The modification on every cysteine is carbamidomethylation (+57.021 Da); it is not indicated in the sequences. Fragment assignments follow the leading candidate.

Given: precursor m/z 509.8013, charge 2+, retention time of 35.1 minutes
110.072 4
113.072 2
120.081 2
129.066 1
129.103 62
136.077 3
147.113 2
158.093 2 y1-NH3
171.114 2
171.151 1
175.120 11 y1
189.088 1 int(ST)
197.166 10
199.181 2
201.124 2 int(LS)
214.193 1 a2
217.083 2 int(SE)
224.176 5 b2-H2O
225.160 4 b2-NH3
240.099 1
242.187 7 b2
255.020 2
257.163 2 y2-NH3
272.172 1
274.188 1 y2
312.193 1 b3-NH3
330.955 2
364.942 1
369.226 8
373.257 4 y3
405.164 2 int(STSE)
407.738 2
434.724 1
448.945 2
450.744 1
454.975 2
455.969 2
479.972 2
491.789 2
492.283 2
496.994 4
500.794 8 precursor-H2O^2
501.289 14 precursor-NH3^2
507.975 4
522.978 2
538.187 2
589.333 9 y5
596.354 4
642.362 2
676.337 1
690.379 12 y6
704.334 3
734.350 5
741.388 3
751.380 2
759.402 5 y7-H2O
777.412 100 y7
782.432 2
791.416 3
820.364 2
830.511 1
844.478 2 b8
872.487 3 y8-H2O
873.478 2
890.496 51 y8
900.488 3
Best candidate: KLSTSEVVR (prob. 0.99)
Precursor error: +6.1 ppm | Cleavages seen: 7 of 8 | Source protein: BMP/retinoic acid-inducible neural-specific protein 3 (BRINP3, Q76B58) | Residues the ladder does not order: S5-E6

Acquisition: The sample originates from Homo sapiens. MS/MS fragmentation: HCD.